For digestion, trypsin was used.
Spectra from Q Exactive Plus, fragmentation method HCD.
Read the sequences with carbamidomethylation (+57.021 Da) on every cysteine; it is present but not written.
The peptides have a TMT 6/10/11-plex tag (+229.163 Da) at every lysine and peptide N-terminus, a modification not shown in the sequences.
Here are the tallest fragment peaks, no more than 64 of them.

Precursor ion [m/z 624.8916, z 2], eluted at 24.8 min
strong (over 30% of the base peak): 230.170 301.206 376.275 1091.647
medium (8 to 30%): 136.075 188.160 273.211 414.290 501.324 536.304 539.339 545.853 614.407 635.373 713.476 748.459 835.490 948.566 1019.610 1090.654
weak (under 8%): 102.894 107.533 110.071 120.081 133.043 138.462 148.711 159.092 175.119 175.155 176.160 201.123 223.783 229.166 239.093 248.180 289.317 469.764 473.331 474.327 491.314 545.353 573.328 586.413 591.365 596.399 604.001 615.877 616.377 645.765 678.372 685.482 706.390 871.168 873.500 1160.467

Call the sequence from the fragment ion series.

The precursor at m/z 624.8916 with charge 2+ has a neutral mass of 1247.769 Da.

y-ion ladder, read starting at the C-terminus, from H2O plus a proton (19.018):
y1 376.275: +357.257 = K(+229.16)
y2 536.304: +160.029 = C(+57.02)
y3 635.373: +99.069 = V
y4 748.459: +113.086 = L/I
y5 835.490: +87.031 = S
y6 948.566: +113.076 = L/I
Difference between MH+ and the last y ion: 300.21 = A with the terminal +229.16

b ladder as read from the N-terminus, with a proton (1.007) as the base:
b1 301.206: +300.199 = A with the terminal +229.16
b2 414.290: +113.084 = L/I
b3 501.324: +87.034 = S
b4 614.407: +113.083 = L/I
b5 713.476: +99.069 = V
b6 873.500: +160.024 = C(+57.02)
Beyond the last b ion, up to the whole peptide (MH+, less water): 357.27 = K(+229.16)

Assigned peptide ALSLVCK, theoretical mass 1247.768 Da. The ladders do not distinguish L from I.

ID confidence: 99%
Ions assigned: 133.043 -> imm C(cam), 201.123 -> internal LS, 230.170 -> cleaved tag, 273.211 -> a1, 301.206 -> b1, 376.275 -> y1, 414.290 -> b2, 473.331 -> a3, 501.324 -> b3, 536.304 -> y2, 586.413 -> a4, 596.399 -> b4-H2O, 614.407 -> b4, 615.877 -> prec-H2O 2+, 616.377 -> prec-NH3 2+, 635.373 -> y3, 685.482 -> a5, 713.476 -> b5, 748.459 -> y4, 835.490 -> y5, 873.500 -> b6, 948.566 -> y6